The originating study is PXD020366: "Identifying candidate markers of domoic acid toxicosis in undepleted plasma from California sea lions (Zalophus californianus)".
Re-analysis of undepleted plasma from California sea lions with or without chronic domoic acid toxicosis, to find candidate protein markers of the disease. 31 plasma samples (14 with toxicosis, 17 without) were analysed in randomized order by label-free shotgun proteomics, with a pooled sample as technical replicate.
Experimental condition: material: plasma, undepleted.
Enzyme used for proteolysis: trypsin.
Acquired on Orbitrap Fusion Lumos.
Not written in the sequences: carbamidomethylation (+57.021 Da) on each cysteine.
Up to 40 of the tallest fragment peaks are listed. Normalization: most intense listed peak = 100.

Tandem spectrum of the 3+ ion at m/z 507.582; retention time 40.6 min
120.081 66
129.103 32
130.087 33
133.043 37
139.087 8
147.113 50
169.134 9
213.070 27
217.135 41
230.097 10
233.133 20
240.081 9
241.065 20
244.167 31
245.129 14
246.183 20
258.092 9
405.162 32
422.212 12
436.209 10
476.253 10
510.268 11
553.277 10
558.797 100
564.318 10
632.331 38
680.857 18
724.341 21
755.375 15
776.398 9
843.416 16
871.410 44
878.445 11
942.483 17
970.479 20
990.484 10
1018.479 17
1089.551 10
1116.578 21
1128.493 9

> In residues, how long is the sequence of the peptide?
Length: 13 residues.

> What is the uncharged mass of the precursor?
M = (m/z − 1.00728) × 3 = 1519.724 Da.

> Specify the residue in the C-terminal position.
Lysine (K)

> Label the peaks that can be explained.
147.113 is y1+ +K, 246.183 is y2+ +V, 564.318 is y5+ +NGF, 776.398 is y7+ +PD, 510.268 is y9++ +SR, 1116.578 is y10+ +P, 558.797 is y10++, 632.331 is y11++ +F, 680.857 is y12++ +P, 258.092 is b2+ +CP, 405.162 is b3+ +F, 1128.493 is b10+, 129.103 is y1-H2O+, 130.087 is y1-NH3+, 240.081 is b2-H2O+, 133.043 is a1+, 230.097 is a2+, 217.135 is internal-PF-CO, 245.129 is internal-PF, 553.277 is internal-PSRPD, 120.081 is immonium F

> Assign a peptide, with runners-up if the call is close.
CPFPSRPDNGFVK
Certainty: 99%

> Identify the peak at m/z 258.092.
It is b2+ at m/z 258.092: the first 2 residues (CP), charge 1+.

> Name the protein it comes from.
Beta-2-glycoprotein 1 (APOH, A0A6J2FP10), residues 205 to 217.

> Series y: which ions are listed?
y1, y2, y5, y7, y9, y10, y11 and y12.

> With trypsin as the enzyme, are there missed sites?
The peptide contains none.